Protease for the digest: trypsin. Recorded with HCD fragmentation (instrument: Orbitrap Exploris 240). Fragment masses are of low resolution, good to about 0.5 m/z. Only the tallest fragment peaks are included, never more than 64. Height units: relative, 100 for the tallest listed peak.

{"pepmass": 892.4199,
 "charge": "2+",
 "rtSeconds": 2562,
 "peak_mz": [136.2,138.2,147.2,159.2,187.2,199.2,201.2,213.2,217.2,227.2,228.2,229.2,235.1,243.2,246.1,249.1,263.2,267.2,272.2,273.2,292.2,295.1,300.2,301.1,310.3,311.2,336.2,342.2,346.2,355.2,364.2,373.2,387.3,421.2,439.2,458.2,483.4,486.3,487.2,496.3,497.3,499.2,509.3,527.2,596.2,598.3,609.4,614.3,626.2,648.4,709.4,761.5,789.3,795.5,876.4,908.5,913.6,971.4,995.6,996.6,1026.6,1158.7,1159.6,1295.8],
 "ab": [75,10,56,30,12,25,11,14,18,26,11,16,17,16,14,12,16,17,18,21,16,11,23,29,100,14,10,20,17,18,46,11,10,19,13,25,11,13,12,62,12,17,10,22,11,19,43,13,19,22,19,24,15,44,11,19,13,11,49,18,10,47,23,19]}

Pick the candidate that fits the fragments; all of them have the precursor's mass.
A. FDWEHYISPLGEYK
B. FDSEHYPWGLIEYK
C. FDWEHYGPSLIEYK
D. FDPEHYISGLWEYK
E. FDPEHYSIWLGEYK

FDPEHYSIWLGEYK (E).

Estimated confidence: confident, 99%
What each peak is:
| m/z | ion |
|---|---|
| 310.3 | y2 |
| 136.2 | imm. Y |
| 496.3 | y4 |
| 147.2 | y1 |
| 995.6 | y8 |
| 1158.7 | y9 |
| 795.5 | y6 |
| 609.4 | y5 |
| 159.2 | imm. W |
| 761.5 | y12^2 or a6 |
| 1159.6 | y9 13C |
| 648.4 | y10^2 |
| 342.2 | b3-H2O |
| 421.2 | y3-H2O |
| 598.3 | a5 |
| 626.2 | b5 |
| 1295.8 | y10 |
| 908.5 | y7 |
| 996.6 | y8 13C |
| 235.1 | a2 |
| 292.2 | y2-H2O |
| 263.2 | b2 |
| 789.3 | b6 |
| 439.2 | y3 |
| 497.3 | y4 13C |
| 971.4 | b8-H2O |
| 876.4 | b7 |